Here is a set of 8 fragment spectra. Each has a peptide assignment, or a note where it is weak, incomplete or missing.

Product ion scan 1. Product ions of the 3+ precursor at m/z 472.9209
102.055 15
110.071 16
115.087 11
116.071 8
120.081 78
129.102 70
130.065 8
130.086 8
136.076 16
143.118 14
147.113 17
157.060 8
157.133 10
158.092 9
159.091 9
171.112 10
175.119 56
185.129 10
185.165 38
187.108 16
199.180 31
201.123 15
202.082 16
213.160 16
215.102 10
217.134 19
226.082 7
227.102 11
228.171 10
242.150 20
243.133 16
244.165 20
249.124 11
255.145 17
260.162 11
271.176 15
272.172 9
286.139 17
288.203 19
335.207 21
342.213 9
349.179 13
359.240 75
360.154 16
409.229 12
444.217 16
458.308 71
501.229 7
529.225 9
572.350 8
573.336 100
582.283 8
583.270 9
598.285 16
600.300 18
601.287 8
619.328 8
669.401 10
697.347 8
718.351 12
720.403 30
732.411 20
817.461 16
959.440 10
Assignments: 175.119: y1, 288.203: y2, 458.308: y4, 573.336: y5, 720.403: y6, 817.461: y7, 409.229: y7++, 158.092: y1-NH3, 271.176: y2-NH3, 286.139: int DAV, 360.154: int PFD, 120.081: immonium F, 136.076: immonium Y
Best hit: KLLY[Phospho]PFDAVLR with an M+2 precursor
Confidence in the match: 95%
Close rivals: nothing close
Matched intensity: 36%; Order taken from the database: K1-Y4, A8-V9

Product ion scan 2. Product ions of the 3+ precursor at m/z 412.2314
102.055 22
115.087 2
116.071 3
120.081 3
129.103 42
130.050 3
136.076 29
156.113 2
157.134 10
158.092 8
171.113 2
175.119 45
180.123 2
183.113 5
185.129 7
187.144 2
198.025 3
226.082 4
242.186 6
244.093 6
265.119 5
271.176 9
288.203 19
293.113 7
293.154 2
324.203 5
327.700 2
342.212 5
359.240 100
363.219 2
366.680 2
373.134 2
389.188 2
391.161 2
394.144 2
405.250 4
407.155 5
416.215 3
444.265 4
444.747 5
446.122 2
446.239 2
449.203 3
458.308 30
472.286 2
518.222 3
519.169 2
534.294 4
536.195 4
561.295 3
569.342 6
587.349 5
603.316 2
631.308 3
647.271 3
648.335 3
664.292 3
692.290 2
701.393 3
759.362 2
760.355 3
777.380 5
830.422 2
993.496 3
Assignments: 175.119: y1, 288.203: y2, 359.240: y3, 180.123: y3++, 458.308: y4, 587.349: y5, 561.295: y10++, 171.113: b2, 158.092: y1-NH3, 271.176: y2-NH3, 342.212: y3-NH3, 157.134: int AL-CO, 185.129: int AL
Best hit: LGKT[Phospho]PAQ[Deamidated]VALR
Confidence in the match: 65%
Close rivals: LGKT[Phospho]PAQVALR with an M+1 precursor (25%)
A deamidated peptide is hard to tell from a heavier isotope of the unmodified one.

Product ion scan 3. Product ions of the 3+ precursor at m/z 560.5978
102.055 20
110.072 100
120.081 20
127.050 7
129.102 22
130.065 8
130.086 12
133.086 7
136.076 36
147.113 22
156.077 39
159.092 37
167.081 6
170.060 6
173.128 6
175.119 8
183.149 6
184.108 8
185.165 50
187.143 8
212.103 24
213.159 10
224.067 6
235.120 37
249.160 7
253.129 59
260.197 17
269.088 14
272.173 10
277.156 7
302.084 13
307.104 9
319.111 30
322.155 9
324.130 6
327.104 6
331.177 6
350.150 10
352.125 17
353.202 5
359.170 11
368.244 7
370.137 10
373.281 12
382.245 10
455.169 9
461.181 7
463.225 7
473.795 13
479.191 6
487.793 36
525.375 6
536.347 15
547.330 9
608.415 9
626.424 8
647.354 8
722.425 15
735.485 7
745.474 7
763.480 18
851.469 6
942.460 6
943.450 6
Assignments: none
Best hit: no reliable match

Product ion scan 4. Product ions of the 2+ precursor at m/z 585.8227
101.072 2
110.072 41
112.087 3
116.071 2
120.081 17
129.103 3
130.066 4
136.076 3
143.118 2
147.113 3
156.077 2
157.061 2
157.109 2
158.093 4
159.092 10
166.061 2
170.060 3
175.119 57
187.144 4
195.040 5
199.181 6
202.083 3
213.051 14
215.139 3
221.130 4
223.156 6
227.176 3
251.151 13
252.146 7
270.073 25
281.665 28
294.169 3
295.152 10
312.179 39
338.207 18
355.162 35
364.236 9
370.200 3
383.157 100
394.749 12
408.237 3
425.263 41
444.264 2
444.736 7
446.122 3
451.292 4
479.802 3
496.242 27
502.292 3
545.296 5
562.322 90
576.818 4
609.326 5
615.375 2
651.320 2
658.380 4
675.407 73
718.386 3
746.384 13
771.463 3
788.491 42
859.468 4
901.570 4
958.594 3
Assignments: none
Best hit: not identified

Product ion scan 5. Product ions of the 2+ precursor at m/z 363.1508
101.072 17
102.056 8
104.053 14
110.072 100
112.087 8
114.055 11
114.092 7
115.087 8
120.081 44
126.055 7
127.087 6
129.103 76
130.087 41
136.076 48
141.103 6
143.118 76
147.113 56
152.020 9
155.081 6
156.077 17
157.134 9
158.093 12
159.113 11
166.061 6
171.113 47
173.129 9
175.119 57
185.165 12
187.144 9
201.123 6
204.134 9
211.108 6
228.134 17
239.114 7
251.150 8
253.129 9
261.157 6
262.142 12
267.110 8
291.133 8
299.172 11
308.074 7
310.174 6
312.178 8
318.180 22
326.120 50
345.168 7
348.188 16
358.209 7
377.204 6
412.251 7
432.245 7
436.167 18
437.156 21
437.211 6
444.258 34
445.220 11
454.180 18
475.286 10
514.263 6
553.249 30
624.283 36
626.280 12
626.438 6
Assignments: none
Best hit: unknown

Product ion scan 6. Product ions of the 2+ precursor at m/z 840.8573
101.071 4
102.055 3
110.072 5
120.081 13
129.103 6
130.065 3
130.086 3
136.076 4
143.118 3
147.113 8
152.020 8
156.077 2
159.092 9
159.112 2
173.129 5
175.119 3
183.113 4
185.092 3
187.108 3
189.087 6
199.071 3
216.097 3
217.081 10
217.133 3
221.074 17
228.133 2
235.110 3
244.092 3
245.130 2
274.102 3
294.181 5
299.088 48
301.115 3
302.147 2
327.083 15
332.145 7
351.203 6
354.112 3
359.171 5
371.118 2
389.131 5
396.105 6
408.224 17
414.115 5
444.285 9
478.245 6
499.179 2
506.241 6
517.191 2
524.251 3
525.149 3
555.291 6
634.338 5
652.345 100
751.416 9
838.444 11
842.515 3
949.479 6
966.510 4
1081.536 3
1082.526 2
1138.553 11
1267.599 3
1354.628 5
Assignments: none
Best hit: no reliable match

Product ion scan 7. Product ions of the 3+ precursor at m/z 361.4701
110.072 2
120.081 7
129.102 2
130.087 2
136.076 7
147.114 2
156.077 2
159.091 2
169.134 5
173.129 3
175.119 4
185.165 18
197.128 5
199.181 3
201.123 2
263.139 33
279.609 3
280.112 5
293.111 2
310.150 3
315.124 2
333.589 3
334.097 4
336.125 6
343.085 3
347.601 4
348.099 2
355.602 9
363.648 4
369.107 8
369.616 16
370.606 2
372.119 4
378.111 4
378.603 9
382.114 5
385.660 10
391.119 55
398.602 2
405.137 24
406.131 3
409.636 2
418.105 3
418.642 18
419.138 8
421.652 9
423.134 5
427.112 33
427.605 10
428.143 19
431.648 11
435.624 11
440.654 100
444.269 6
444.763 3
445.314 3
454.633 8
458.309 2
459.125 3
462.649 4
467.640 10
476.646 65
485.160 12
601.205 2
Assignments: 147.114: y1, 369.616: y5++, 405.137: y6++, 440.654: y7++, 201.123: b2, 129.102: y1-H2O, 130.087: y1-NH3, 431.648: y7-H2O++, 173.129: a2
Best hit: SIAAQT[Phospho]S[Phospho]DK with an M+2 precursor
Confidence in the match: 90%
Close rivals: nothing close
Matched intensity: 25%; Order taken from the database: S1-I2, Q5-D8

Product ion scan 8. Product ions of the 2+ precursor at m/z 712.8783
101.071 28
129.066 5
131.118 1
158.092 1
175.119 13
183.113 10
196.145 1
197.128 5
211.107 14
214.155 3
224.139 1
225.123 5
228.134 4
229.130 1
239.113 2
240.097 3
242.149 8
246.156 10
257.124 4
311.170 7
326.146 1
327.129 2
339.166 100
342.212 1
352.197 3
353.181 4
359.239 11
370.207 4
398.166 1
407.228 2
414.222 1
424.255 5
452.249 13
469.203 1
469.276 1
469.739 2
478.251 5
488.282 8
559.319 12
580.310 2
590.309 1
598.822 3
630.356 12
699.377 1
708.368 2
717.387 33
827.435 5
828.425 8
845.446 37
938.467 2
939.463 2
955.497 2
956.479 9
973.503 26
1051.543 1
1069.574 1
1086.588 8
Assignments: none
Best hit: no confident match

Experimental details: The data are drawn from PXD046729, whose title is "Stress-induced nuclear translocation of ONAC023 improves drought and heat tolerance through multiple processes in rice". Sample from Oryza sativa. The study asks how the rice NAC transcription factor ONAC023 is moved into the nucleus under drought and heat stress. Anti-FLAG immunoprecipitation followed by mass spectrometry was done on seedlings of a line overexpressing FLAG-tagged ONAC023 and on wild-type seedlings, after drought or heat stress, in two repeats, to find interacting proteins. Run on LTQ Orbitrap Velos.